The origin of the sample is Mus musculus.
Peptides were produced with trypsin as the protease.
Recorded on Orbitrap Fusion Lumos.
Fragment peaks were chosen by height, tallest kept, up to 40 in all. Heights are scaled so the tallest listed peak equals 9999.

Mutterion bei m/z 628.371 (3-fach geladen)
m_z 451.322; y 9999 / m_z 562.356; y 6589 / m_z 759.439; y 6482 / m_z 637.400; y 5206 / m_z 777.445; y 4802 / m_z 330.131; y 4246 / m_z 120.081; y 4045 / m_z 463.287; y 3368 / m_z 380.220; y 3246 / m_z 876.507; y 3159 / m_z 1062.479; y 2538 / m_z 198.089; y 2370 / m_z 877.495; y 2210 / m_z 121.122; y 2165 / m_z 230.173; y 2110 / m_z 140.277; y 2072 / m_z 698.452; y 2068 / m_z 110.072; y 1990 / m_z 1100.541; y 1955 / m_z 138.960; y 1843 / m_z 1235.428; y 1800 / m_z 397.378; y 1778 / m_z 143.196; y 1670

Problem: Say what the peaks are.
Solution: {"451.322": "y1", "463.287": "b2", "562.356": "b3", "637.400": "y2", "759.439": "b5-H2O", "777.445": "b5", "876.507": "b6"}

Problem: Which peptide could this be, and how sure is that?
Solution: [+304.2071]-ASVQSVLQEWK[+304.2071], probability 0.99

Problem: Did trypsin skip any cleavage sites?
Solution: No missed cleavages.